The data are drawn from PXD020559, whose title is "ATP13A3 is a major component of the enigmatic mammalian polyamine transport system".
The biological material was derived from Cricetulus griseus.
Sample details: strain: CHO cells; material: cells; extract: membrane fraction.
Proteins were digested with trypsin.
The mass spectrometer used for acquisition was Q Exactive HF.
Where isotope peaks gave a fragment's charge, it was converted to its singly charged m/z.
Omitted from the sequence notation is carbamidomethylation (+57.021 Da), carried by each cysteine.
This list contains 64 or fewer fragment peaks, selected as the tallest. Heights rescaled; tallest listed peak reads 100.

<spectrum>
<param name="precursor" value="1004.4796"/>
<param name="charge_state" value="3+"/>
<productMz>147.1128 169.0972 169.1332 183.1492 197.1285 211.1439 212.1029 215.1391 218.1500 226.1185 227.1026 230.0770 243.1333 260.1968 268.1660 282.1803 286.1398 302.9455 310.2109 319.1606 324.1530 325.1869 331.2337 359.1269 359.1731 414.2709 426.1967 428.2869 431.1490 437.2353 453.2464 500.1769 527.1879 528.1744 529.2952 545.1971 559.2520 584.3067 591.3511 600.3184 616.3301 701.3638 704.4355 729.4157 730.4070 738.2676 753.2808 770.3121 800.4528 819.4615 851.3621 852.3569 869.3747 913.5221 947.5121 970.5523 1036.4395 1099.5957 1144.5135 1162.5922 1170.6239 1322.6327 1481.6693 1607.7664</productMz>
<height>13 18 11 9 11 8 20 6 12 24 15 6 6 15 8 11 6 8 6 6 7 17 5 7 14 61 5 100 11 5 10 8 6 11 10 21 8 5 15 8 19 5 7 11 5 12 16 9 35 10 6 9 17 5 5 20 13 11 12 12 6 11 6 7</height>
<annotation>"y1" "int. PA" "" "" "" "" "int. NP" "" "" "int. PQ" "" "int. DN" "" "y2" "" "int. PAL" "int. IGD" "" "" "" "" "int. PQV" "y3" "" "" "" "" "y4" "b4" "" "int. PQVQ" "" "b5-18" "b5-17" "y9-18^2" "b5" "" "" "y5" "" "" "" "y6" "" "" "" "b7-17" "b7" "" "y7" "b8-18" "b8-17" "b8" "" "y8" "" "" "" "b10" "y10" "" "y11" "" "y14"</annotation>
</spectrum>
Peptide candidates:
- [Gln->pyro-Glu]-QGFDNPQVQFFIGDLCSQQDLYPALK (prob. 0.99)
Chemical formula: C137H199N33O42S | Precursor neutral mass: 3010.417 Da